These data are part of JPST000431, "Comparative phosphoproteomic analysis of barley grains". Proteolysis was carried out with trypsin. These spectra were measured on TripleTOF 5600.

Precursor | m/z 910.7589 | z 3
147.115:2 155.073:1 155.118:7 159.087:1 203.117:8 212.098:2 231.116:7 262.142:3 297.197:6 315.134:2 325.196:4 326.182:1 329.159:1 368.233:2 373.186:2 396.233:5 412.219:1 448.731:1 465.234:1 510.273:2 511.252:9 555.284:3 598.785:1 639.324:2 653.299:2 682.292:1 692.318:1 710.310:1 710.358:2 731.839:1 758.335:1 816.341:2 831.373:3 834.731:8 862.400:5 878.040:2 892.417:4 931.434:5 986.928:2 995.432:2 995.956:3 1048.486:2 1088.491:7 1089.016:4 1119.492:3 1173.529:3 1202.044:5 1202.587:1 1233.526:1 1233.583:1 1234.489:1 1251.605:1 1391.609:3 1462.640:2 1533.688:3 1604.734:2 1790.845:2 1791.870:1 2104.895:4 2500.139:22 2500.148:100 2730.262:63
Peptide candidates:
* VMPGGLADQAWAAASANAWAERDEDK (secure)
Modified residues: none | Monoisotopic mass: 2729.2504 Da | Error: +1.6 ppm | Share of listed intensity explained: 69% | Backbone bonds with an ion: 16 of 25 | Neutral mass: 2729.255 Da
What each peak is: 147.115 y1, 203.117 a2, 231.116 b2, 262.142 y2, 329.159 internal AWA, 511.252 internal PGGLAD, 731.839 y13(2+), 758.335 y14-18(2+), 862.400 y7, 931.434 y17(2+), 986.928 y18-17(2+), 1048.486 y8, 1088.491 y20(2+), 1119.492 y9, 1173.529 y22(2+), 1202.044 y23(2+), 1233.526 y10, 1251.605 b13-17, 1391.609 y12, 1462.640 y13, 1533.688 y14, 1604.734 y15, 2104.895 y19, 2500.148 y24, 2730.262 prec